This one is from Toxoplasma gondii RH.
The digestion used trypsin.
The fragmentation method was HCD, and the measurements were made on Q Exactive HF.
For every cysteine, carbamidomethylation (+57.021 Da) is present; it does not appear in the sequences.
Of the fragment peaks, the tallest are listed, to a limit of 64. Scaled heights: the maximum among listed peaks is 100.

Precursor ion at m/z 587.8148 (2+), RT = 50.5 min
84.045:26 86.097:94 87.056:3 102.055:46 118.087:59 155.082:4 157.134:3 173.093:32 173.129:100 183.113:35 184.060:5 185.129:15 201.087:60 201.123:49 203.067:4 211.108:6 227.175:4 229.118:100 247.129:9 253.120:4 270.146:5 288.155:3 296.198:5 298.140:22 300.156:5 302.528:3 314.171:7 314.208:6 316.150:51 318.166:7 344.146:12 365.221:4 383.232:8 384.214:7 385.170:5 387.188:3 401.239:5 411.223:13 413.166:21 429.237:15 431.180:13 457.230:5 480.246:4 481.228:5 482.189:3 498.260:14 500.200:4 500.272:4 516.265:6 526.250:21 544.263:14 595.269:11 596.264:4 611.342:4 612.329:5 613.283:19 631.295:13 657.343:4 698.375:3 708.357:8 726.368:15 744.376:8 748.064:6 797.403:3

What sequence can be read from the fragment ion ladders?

The 2+ precursor ion, m/z 587.8148, has neutral mass 1173.615 Da.

y-ion series, C-terminus onward, starting at 19.018 (water plus a proton):
y1 118.087: +99.069 = V
y2 247.129: +129.042 = E
y3 318.166: +71.037 = A
Last y ion to whole peptide (MH+): 856.46 = a gap that this step does not resolve

From a start of one proton (1.007), the b ions read from the N-terminal end:
b2 201.123: +200.116 = tentatively L/I + S, or T + V, order unknown
b3 316.150: +115.027 = D
b4 429.237: +113.087 = L/I
b5 544.263: +115.026 = D
b6 631.295: +87.032 = S
b7 744.376: +113.081 = L/I

b 744.376 plus y 318.166 differs from the neutral mass plus two protons by 113.09 = L/I

Result: (200.116 Da)DLDSLLAEV, incomplete where a mass is shown. Leu and Ile weigh the same, so both are written L.

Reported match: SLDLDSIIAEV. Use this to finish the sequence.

SL accounts for the 200.116 gap (calc. 200.116).
Total: 1173.613 Da calculated, 1173.615 Da from the precursor.

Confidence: secure
What each peak is:
| m/z | ion |
|---|---|
| 84.05 | Imm-E-H2O |
| 86.10 | Imm-L/I |
| 102.06 | Imm-E |
| 118.09 | y1 |
| 157.13 | internal IA-CO |
| 173.09 | internal AE-CO |
| 173.13 | a2 |
| 183.11 | b2-H2O |
| 185.13 | internal IA |
| 201.09 | internal AE |
| 201.12 | b2 |
| 203.07 | internal DS |
| 227.18 | internal II |
| 229.12 | y2-H2O |
| 247.13 | y2 |
| 288.16 | a3 |
| 296.20 | internal SII-H2O |
| 298.14 | b3-H2O |
| 300.16 | y3-H2O |
| 314.17 | internal IAE |
| 314.21 | internal SII |
| 316.15 | b3 |
| 318.17 | y3 |
| 344.15 | internal DLD |
| 401.24 | a4 |
| 411.22 | b4-H2O |
| 429.24 | b4 |
| 431.18 | internal DLDS |
| 457.23 | internal LDLD |
| 516.27 | a5 |
| 526.25 | b5-H2O |
| 544.26 | b5 |
| 613.28 | b6-H2O |
| 631.30 | b6 |
| 726.37 | b7-H2O |
| 744.38 | b7 |